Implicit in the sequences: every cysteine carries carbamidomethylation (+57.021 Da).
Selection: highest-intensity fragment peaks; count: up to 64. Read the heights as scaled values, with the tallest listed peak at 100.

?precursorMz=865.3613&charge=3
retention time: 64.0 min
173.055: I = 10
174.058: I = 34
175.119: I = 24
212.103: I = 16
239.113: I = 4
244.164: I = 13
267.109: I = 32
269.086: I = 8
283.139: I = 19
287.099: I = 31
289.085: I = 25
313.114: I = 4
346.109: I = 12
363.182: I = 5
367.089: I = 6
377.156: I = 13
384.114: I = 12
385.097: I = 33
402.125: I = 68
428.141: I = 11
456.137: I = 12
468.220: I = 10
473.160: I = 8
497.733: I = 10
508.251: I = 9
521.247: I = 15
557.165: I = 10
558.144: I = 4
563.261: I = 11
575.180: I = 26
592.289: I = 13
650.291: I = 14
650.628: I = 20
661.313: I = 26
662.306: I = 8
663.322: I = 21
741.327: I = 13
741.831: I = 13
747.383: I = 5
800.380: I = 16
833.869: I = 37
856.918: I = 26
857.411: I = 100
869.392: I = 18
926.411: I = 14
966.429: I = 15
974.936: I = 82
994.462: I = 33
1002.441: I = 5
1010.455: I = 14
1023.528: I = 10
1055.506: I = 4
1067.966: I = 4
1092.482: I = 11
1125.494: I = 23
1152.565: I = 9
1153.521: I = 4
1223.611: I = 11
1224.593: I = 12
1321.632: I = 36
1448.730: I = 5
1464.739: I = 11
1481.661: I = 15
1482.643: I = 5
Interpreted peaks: 175.119 y1, 363.182 y3, 521.247 y5, 592.289 y6, 663.322 y7, 800.380 y8, 857.411 y9, 994.462 y10, 497.733 y10++, 1125.494 y11, 563.261 y11++, 1224.593 y12, 1321.632 y13, 661.313 y13++, 1481.661 y14, 741.327 y14++, 833.869 y16++, 869.392 y17++, 926.411 y18++, 974.936 y19++, 1010.455 y20++, 1067.966 y21++, 1153.521 y23++, 174.058 b1, 289.085 b2, 346.109 b3, 575.180 b5, 966.429 y19-NH3++, 557.165 b5-H2O, 558.144 b5-NH3, 173.055 internal DG, 212.103 internal PN, 283.139 internal APN, 287.099 internal DGN, 402.125 internal DGND, 468.220 internal PNAGQ, 741.831 y14++ 13C
Peptide candidates:
#1 [Acetyl]-MDGNDAPNAGQCPVMHGHAAGTGMR	very strong
Formula: C102H160N36O36S4 | Monoisotopic mass: 2593.0679 Da | Explained intensity: 73% | Cleavages seen: 21 of 24 | Observed mass: 2593.062 Da | Order not fixed by the main ion series: G10-Q11, G21-T22, G23-M24

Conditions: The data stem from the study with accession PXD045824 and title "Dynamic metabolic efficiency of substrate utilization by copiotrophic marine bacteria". The study's record names Alteromonas macleodii and Ruegeria pomeroyi DSS-3. Sample details: strain: DSS-3; material: cells; medium: acetate. enzyme=trypsin. Spectra from Orbitrap Fusion.